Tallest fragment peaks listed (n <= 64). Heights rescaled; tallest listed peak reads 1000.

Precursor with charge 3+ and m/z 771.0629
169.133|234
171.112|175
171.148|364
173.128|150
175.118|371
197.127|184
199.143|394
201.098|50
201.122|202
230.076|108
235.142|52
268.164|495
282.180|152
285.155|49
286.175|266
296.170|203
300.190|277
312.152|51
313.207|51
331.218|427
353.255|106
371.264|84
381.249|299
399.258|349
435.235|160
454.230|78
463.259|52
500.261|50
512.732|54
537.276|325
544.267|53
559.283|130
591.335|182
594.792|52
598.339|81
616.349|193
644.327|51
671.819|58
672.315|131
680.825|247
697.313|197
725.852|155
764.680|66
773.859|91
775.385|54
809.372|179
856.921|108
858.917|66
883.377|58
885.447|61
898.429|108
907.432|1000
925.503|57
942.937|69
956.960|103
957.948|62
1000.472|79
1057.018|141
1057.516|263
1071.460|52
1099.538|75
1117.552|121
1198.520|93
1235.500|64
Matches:
  VVSLVPVAADQDGETVDVADRR (confidence 99%)
Mods: none | Calculated monoisotopic mass: 2310.1816 Da | Error: -6.3 ppm | Intensity explained: 73% | From protein: Csm6 6H domain-containing protein (NITMOv2_4618, A0A0K2GJ71) | Neutral mass: 2310.167 Da | Residues whose order the peaks leave open: P6-V7, A9-D10, Q11-D12, G13-D17, V18-D20
What each peak is: 169.133 -> internal VP-CO, 171.112 -> internal VA, 171.148 -> a(2)+, 173.128 -> internal SL-CO, 175.118 -> y(1)+, 197.127 -> internal VP, 199.143 -> b(2)+, 201.122 -> internal SL, 268.164 -> b(3)-H2O+, 282.180 -> internal VSL-H2O, 286.175 -> b(3)+, 300.190 -> internal VSL, 313.207 -> y(2)-H2O+, 331.218 -> y(2)+, 371.264 -> a(4)+, 381.249 -> b(4)-H2O+, 399.258 -> b(4)+, 454.230 -> internal PVAAD, 500.261 -> y(4)-NH3+, 559.283 -> y(10)++, 598.339 -> y(5)-H2O+, 616.349 -> y(5)+, 671.819 -> y(12)-H2O++, 672.315 -> y(12)-NH3++, 680.825 -> y(12)++, 773.859 -> y(14)++, 809.372 -> y(15)++, 898.429 -> y(17)-H2O++, 907.432 -> y(17)++, 956.960 -> y(18)++, 1057.018 -> y(20)++, 1057.516 -> y(20)++ iso1, 1099.538 -> y(10)-H2O+, 1117.552 -> y(10)+

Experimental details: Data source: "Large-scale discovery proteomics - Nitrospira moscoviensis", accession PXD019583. organism=Nitrospira moscoviensis. Conditions of this sample: run type: fraction series; strain: M-1; genome: NZ_CP011801.1; material: cells; medium: NOB mineral salts medium with nitrite; setting: membrane bioreactor, steady state; extract: soluble protein fraction, high pH reversed-phase fractionated; fraction: high pH fraction 3. Enzymatic digestion was performed using trypsin. The peptides were measured on Q Exactive.